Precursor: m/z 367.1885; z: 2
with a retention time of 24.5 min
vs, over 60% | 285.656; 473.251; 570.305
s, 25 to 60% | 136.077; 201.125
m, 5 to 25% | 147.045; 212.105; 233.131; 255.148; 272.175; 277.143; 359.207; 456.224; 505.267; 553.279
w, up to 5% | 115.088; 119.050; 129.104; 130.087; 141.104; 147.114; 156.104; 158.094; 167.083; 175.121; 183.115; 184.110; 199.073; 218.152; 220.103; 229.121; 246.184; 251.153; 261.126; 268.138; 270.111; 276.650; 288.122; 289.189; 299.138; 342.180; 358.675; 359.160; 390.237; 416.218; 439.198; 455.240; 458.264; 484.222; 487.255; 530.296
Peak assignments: y5++ (285.656), y5+ (570.305), y4+ (473.251), Y immonium (136.077), y3+ (359.207), y5-NH3++ (277.143), y4-NH3+ (456.224), a2+ (233.131), int PN (212.105), y2+ (272.175), y5-NH3+ (553.279), y2-NH3+ (255.148), b2+ (261.126), y5-H2O++ (276.650), y1+ (175.121), precursor-NH3++ (358.675), int PNS (299.138), y4-H2O+ (455.240), int PN-CO (184.110), y3-NH3+ (342.180), y1-NH3+ (158.094)
Suggested sequence: YPNSPR
Estimated probability: 99%
Lower-ranked matches: none
Mods: none; Calculated monoisotopic mass: 732.3555 Da; Explained intensity: 78%; Bonds covered: 5 of 5; Protein: Beta-1,4-glucuronyltransferase 1 (B4GAT1, O43505); Residues: 408-413

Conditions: The sample analysed here came from Homo sapiens. The enzyme used for digestion was trypsin. Acquired with HCD fragmentation.